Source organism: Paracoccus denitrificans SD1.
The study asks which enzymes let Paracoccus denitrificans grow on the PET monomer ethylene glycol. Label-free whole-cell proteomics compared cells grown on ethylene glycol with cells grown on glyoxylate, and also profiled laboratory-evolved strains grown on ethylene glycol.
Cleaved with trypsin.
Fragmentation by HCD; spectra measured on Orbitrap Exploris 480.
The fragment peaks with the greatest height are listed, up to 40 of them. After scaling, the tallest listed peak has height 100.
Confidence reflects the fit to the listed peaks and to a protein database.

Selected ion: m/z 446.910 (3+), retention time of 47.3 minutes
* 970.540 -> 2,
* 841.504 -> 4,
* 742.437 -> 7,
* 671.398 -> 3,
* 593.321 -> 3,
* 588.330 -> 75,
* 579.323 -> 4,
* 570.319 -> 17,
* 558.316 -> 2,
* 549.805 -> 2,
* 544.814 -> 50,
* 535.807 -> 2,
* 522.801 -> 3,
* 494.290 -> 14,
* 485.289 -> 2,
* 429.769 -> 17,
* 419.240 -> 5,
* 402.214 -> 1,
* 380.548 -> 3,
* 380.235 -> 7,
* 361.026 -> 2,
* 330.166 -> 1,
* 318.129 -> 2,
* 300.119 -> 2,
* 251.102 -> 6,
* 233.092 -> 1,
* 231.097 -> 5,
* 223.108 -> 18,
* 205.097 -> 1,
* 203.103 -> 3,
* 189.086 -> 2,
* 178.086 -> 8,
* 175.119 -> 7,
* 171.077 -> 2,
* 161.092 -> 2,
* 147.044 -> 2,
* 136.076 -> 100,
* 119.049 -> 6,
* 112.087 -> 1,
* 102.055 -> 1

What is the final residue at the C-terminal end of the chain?
Arginine, symbol R.

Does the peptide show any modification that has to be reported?
No, none.

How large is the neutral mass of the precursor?
(m/z − 1.00728) × 3 = 1337.708 Da.

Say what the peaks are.
y1 175.119
y3 419.240
y6^2 380.235
y7^2 429.769
y8^2 494.290
y9^2 544.814
y10^2 588.330
b2 251.102
y3-17 402.214
y4-17 558.316
y5-17 671.398
y6-17 742.437
y7-17 841.504
y8-17 970.540
y8-18^2 485.289
y9-18^2 535.807
y10-18^2 579.323
b2-18 233.092
a2 223.108
internal ST-28 161.092
internal ST-18 171.077
internal ST 189.086
internal TE-28 203.103
internal TE 231.097
internal STE-18 300.119
internal STE 318.129
internal TEV 330.166
imm. E 102.055
imm. R-17 112.087
imm. Y 136.076

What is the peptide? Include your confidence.
YSTEVALRPFR (0.99)